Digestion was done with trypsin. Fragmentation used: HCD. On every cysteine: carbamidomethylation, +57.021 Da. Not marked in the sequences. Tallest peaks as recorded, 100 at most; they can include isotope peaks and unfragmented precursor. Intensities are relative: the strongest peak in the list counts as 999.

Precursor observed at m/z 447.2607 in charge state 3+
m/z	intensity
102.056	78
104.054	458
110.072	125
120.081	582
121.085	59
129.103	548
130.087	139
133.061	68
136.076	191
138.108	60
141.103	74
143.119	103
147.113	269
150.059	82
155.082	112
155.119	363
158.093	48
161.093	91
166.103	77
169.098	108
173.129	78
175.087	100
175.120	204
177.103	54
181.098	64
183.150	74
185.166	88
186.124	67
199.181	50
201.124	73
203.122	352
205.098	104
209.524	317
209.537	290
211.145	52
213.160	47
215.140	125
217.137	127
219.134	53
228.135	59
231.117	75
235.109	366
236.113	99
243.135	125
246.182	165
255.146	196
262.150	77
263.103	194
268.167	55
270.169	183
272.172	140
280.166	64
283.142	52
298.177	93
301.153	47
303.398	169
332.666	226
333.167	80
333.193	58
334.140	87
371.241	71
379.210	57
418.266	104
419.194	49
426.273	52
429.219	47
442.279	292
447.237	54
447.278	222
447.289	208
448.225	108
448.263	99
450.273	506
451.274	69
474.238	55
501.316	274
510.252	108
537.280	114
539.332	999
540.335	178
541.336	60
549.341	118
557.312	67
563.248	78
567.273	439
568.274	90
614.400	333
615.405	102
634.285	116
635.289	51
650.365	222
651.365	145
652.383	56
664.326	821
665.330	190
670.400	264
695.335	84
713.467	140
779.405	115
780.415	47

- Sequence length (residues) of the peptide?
  A total of 12 residues.

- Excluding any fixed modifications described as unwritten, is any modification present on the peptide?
  No, none.

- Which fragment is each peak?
  y1 +R (175.120) | y2 +P (272.172) | y3 +V (371.241) | y3 2+ (186.124) | y4 +A (442.279) | y5 +P (539.332) | y5 2+ (270.169) | b6 (670.400) | y1-NH3 (158.093) | y2-NH3 (255.146) | b6-H2O (652.383) | a2 (217.137) | internal-PAV (268.167) | internal-PTV-H2O (280.166) | internal-PTV (298.177) | internal-KPTV (426.273) | internal-PTVM (429.219) | Imm-M (104.054) | y5 13C (540.335) | y5 13C2 (541.336)

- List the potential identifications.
  MLKPTVMPAVPR [99%]

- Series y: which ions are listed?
  y1, y2, y3, y4 and y5.